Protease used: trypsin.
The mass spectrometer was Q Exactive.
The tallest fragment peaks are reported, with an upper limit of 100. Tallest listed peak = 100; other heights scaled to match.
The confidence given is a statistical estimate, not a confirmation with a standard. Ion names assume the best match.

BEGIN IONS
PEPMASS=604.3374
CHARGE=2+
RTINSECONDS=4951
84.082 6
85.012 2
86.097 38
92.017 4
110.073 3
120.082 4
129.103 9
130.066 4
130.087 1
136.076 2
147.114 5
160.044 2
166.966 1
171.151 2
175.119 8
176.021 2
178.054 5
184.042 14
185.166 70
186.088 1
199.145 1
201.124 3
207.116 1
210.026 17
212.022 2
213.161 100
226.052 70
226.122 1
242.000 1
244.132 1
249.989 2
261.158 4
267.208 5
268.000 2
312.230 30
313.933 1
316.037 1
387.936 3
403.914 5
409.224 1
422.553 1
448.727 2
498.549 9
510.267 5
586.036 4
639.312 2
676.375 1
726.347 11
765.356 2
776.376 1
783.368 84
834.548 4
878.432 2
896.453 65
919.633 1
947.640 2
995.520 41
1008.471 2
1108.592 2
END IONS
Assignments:
mz,ion
175.119,y1 +R
409.224,y3 +FS
510.267,y4 +T
639.312,y5 +E
726.347,y6 +S
783.368,y7 +G
896.453,y8 +I
448.727,y8^2
995.520,y9 +V
1108.592,y10 +L
213.161,b2 +VL
312.230,b3 +V
765.356,y7-H2O
878.432,y8-H2O
185.166,a2
86.097,immonium L/I
120.082,immonium F
Sequence: VLVIGSETFSR
How sure: near certain
Other contenders: n/a
Mass error: -0.5 ppm | Share of listed intensity explained: 69% | Bond coverage: 9 of 10